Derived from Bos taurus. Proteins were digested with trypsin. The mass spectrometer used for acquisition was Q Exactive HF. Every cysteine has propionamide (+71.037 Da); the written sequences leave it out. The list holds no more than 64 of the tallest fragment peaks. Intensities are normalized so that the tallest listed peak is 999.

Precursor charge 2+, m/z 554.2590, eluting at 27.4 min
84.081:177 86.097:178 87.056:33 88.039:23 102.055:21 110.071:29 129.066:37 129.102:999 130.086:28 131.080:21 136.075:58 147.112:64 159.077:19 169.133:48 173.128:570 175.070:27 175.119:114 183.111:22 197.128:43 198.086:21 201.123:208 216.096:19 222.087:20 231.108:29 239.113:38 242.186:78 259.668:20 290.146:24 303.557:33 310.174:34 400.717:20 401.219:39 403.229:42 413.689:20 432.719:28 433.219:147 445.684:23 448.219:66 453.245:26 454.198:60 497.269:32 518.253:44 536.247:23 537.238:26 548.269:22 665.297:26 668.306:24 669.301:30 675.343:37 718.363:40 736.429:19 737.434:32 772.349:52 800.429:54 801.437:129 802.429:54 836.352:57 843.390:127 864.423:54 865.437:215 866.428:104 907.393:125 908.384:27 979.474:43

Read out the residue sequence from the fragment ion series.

The precursor at m/z 554.2590 with charge 2+ has a neutral mass of 1106.503 Da.

Beginning at water plus a proton (19.018), read the y ions from the C-terminus:
y1 175.119: +156.101 = R
y2 290.146: +115.027 = D
y3 403.229: +113.083 = L/I
y4 518.253: +115.024 = D
y5 665.297: +147.044 = M(+15.99)
y7 836.352: +171.055 = a mass that would fit G + N
y8 907.393: +71.041 = A
Step from the final y ion to the whole peptide (MH+): 200.12 = a mass that would fit L/I + S, or T + V

The steps fix [gap 200.12]A[gap 171.055]M[Oxidation]DLDR, where a mass stands for residues that they leave open. Read L as L or I.

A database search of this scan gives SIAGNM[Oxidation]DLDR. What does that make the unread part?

200.12 = SI (calculated 200.116)
171.055 = GN (calculated 171.064)
The whole peptide comes to 1106.503 Da, against 1106.503 measured.

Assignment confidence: 0.99
What each peak is: imm. L/I (86.10); imm. N (87.06); imm. D (88.04); a2 (173.13); y1 (175.12); b2-H2O (183.11); b2 (201.12); y2 (290.15); y3 (403.23); y8-NH3^2+ (445.68); y8^2+ (454.20); y4 (518.25); y5 (665.30); y7 (836.35); y8-CH4SO (843.39); y8 (907.39)